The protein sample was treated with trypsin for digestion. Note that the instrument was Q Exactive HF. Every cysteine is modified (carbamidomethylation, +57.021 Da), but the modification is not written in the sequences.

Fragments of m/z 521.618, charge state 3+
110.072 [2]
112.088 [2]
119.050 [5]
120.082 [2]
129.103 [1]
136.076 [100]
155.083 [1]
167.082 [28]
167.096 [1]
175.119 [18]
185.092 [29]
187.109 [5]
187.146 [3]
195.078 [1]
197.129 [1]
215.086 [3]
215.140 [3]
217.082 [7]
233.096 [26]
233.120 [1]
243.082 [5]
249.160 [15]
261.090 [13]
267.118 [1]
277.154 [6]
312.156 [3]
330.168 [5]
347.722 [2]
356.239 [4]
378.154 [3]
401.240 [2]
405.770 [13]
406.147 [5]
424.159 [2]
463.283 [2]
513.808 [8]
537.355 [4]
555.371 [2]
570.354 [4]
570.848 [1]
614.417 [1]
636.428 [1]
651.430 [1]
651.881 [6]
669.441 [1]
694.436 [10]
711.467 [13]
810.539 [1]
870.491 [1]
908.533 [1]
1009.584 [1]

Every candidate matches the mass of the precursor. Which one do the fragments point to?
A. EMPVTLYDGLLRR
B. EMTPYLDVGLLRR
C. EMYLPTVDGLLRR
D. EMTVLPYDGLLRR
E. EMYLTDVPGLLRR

Option E. The b and y ions that match come to 4 for A, 4 for B, 7 for C, 4 for D and 12 for E.

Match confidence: 99%
Matched peaks:
112.088  imm(R-NH3)
136.076  imm(Y)
155.083  int(PG)
175.119  y1
187.146  int(LT-CO)
197.129  int(VP)
215.140  int(LT)
217.082  int(TD)
233.096  a2
243.082  b2-H2O
249.160  int(YL-CO)
261.090  b2
277.154  int(YL)
312.156  int(DVP)
330.168  int(LTD)
347.722  y6-NH3 2+
356.239  y6 2+
405.770  y7 2+
406.147  b3-H2O
424.159  b3
463.283  y8 2+
513.808  y9 2+
537.355  int(PGLLR)
570.354  y10 2+
614.417  y5
651.881  y11 2+
694.436  y6-NH3
711.467  y6
810.539  y7
908.533  y8-NH3
1009.584  y9-NH3